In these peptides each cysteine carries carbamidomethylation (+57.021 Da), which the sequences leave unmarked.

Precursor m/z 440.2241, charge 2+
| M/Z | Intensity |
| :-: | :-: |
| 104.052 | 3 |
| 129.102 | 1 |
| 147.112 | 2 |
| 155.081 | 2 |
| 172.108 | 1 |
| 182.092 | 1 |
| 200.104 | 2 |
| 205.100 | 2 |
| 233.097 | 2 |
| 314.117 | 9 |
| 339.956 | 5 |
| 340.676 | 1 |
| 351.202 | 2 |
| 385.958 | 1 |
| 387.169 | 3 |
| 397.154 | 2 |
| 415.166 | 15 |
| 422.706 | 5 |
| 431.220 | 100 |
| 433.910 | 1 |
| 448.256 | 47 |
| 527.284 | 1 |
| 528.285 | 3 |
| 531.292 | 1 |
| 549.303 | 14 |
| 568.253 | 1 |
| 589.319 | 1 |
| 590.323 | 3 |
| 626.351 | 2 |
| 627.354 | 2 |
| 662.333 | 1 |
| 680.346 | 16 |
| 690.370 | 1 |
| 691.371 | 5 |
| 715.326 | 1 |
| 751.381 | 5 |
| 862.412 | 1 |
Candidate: QAMTPGFK [0.99]
Mods: none
Matched intensity: 87%
Backbone bonds with an ion: 6 of 7
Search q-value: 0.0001
Measured neutral mass: 878.434 Da
Order taken from the database: G6-F7
Fragment assignments:
147.11: y1
351.20: y3
448.26: y4
549.30: y5
680.35: y6
340.68: y6 2+
751.38: y7
200.10: b2
129.10: y1-H2O
531.29: y5-H2O
662.33: y6-H2O
182.09: b2-H2O
314.12: b3-NH3
415.17: b4-NH3
568.25: b6-H2O
715.33: b7-H2O
172.11: a2
431.22: precursor-H2O 2+
155.08: int. PG
205.10: int. MT-CO
233.10: int. MT
387.17: int. MTPG
104.05: imm. M
Apparently also in the isolation window: KPEATVTDVDLK (3+, m/z 439.24): b5 527.28, y5 589.32, b6 626.35, y6 690.37

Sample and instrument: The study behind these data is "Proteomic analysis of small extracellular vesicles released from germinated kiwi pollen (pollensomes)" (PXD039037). The origin of the sample is Actinidia chinensis. Sample details: material: extracellular vesicles from pollen; treatment: germinated pollen; medium: germination medium (10% sucrose, boric acid, calcium nitrate). The digestion used trypsin. Analysis was carried out on TripleTOF 6600.